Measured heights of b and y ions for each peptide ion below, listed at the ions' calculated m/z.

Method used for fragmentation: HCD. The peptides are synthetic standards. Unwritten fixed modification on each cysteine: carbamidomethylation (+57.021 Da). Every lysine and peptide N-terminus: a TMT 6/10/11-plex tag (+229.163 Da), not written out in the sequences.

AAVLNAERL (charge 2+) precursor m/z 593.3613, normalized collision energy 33
132.102 4 y1
288.203 56 y2
301.207 51 b1
372.244 37 b2
471.313 75 b3
488.283 7 y4
527.814 100 b8++
584.397 55 b4
602.326 21 y5
698.440 46 b5
715.410 29 y6
769.477 30 b6
814.478 23 y7
885.515 45 y8
898.520 54 b7

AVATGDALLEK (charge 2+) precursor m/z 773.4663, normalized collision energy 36
301.207 80 b1
376.276 100 y1
400.276 66 b2
471.313 53 b3
505.318 44 y2
572.361 28 b4
618.402 41 y3
629.382 16 b5
731.486 19 y4
744.409 74 b6
802.524 59 y5
815.446 34 b7
917.551 9 y6
928.530 34 b8
974.572 19 y7
1041.614 18 b9
1075.620 19 y8
1146.657 23 y9
1170.657 14 b10
1245.725 15 y10

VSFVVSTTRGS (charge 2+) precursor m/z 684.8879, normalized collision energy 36
106.050 2 y1
163.071 7 y2
319.172 7 y3
329.239 88 b1
416.271 40 b2
420.220 8 y4
521.268 9 y5
563.339 50 b3
603.856 65 b9++
608.300 23 y6
632.367 22 b10++
662.407 100 b4
707.368 32 y7
761.476 56 b5
806.437 28 y8
848.508 27 b6
949.556 10 b7
953.505 29 y9
1040.537 99 y10
1050.603 5 b8

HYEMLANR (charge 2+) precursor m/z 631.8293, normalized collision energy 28
175.119 79 y1
289.162 5 y2
360.199 11 y3
367.229 100 b1
395.691 26 b4++
452.233 32 b5++
473.283 11 y4
487.752 16 b6++
530.292 26 b2
544.773 11 b7++
604.324 63 y5
659.335 74 b3
733.366 32 y6
790.376 32 b4
896.429 100 y7
903.460 37 b5
974.497 26 b6
1088.540 42 b7